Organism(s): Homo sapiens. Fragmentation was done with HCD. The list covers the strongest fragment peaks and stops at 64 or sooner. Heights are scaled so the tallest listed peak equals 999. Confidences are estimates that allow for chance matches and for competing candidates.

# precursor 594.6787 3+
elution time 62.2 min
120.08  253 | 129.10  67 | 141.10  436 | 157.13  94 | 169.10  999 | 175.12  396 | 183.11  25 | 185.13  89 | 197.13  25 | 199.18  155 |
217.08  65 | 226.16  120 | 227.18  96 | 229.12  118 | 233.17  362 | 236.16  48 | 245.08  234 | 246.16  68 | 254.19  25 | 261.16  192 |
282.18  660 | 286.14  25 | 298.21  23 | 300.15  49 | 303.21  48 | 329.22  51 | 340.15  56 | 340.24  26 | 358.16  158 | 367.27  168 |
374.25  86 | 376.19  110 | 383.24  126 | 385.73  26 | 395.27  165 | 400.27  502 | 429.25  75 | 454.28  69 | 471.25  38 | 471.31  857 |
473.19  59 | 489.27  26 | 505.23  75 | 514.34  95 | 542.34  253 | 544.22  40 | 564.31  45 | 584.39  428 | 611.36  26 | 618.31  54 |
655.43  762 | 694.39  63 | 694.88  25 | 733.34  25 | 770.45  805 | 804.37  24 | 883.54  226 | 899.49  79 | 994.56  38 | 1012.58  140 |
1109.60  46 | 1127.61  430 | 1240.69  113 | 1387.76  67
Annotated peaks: 169.10 is b2, 471.31 is y4, 770.45 is b7, 655.43 is b6, 282.18 is b3, 400.27 is y3, 141.10 is a2, 1127.61 is b10, 584.39 is y5, 175.12 is y1, 233.17 is int(IF-CO), 120.08 is F immonium, 542.34 is b5, 245.08 is int(DE), 883.54 is y8, 261.16 is int(IF), 367.27 is a4, 395.27 is b4, 358.16 is int(IDE), 199.18 is int(II-CO), 1012.58 is b9, 383.24 is y3-NH3, 226.16 is int(PK), 229.12 is int(ID), 1240.69 is y11, 376.19 is int(FID), 227.18 is int(II), 514.34 is a5, 157.13 is int(AI-CO), 185.13 is int(AI), 374.25 is int(IIF), 899.49 is b8, 505.23 is int(FIDE), 454.28 is y4-NH3, 1387.76 is y12, 217.08 is int(DE-CO), 694.39 is y12++, 473.19 is int(DELD), 340.15 is int(IDE-H2O), 300.15 is int(LDA), 236.16 is y4++, 303.21 is y2, 1109.60 is b10-H2O, 564.31 is y10++, 471.25 is int(IDEL), 994.56 is b9-H2O, 489.27 is int(IFID), 385.73 is y7++, 254.19 is a3, 298.21 is int(AII)
Call: PAIIFIDELDAIAPKR, 0.99
Mods: none
Calculated mass: 1781.0087 Da
Precursor mass error: +3.1 ppm
Protein: Transitional endoplasmic reticulum ATPase (VCP, P55072)
Protein positions: 298-313
Residues whose order the peaks leave open: P1-A2